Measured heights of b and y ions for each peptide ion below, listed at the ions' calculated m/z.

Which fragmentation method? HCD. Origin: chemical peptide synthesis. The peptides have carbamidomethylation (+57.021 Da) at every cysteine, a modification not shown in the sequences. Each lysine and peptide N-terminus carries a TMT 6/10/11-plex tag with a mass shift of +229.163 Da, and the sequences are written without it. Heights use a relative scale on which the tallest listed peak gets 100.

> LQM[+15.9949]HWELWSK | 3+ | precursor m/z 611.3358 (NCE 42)
-----
343.254/26 [b1]
376.276/49 [y1]
378.207/26 [b4^2+]
463.308/100 [y2]
471.247/13 [b5^2+]
471.313/71 [b2]
535.768/17 [b6^2+]
618.348/38 [b3]
649.387/64 [y3]
755.407/24 [b4]
762.471/33 [y4]
891.514/18 [y5]
1077.593/4 [y6]
-----

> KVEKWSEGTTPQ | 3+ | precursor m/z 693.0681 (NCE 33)
-----
147.076/14 [y1]
244.129/100 [y2]
345.177/6 [y3]
408.273/2 [b3^2+]
586.902/4 [b4^2+]
587.428/3 [b1]
679.942/3 [b5^2+]
723.458/3 [b6^2+]
787.979/8 [b7^2+]
816.490/7 [b8^2+]
867.014/27 [b9^2+]
917.538/49 [b10^2+]
-----

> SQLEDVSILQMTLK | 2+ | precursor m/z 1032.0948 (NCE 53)
-----
317.202/100 [b1]
376.276/36 [y1]
445.261/95 [b2]
489.360/8 [y2]
558.345/30 [b3]
590.407/4 [y3]
687.387/22 [b4]
721.448/2 [y4]
802.414/83 [b5]
901.483/9 [b6]
988.515/9 [b7]
-----

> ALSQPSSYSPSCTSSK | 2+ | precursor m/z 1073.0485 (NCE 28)
-----
301.207/29 [b1]
414.291/29 [b2]
501.323/29 [b3]
629.382/100 [b4]
995.503/57 [y7]
1063.562/14 [b8]
1082.535/29 [y8]
1150.594/29 [b9]
1516.715/71 [y12]
-----

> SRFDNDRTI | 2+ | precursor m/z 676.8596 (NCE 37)
-----
132.102/4 [y1]
233.150/12 [y2]
317.202/8 [b1]
368.203/23 [b4^2+]
389.251/100 [y3]
473.303/15 [b2]
482.738/51 [b6^2+]
504.278/7 [y4]
560.788/53 [b7^2+]
611.312/46 [b8^2+]
618.321/76 [y5]
735.399/75 [b4]
849.442/7 [b5]
880.416/10 [y7]
964.469/69 [b6]
-----